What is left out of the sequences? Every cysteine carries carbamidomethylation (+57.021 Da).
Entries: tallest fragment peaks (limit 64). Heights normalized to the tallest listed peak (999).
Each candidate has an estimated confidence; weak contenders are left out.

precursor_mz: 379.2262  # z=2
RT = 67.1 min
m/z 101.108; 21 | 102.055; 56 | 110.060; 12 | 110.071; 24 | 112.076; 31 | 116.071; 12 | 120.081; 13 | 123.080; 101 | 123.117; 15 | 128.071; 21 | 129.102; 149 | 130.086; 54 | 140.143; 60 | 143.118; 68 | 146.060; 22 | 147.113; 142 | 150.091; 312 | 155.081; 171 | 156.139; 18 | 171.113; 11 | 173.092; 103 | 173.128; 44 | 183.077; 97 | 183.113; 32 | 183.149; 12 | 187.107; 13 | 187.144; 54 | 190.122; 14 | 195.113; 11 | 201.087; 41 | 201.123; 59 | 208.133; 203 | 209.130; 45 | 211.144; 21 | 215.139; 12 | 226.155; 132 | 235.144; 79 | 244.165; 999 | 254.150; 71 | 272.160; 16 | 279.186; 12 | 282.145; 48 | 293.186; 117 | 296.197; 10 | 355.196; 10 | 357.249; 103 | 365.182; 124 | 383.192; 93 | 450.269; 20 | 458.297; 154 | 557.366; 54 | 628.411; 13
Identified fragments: 147.113: y1 +K, 244.165: y2 +P, 357.249: y3 +I, 458.297: y4 +T, 557.366: y5 +V, 279.186: y5(2+), 201.087: b2 +EA, 129.102: y1-H2O, 130.086: y1-NH3, 226.155: y2-H2O, 183.077: b2-H2O, 282.145: b3-H2O, 383.192: b4-H2O, 102.055: a1, 173.092: a2, 272.160: a3, 143.118: internal AV-CO, 171.113: internal AV, 173.128: internal VT-CO, 183.113: internal VT-H2O, 183.149: internal IP-CO, 187.144: internal TI-CO, 201.123: internal VT, 211.144: internal IP, 215.139: internal TI, 101.108: imm. K
Likeliest peptide: EAVTIPK
Confidence: secure, 99%
PTMs: none; Elemental formula: C34H60N8O11; Calculated monoisotopic mass: 756.4382 Da; Matched intensity: 63%; Backbone bonds with an ion: 5 of 6

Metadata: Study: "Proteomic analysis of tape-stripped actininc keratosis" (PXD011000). The sample is from Homo sapiens. Conditions of this sample: material: skin stratum corneum (tape strip); clinical group: normal skin. Digestion enzyme: trypsin. Note that the data were acquired on Q Exactive with HCD fragmentation.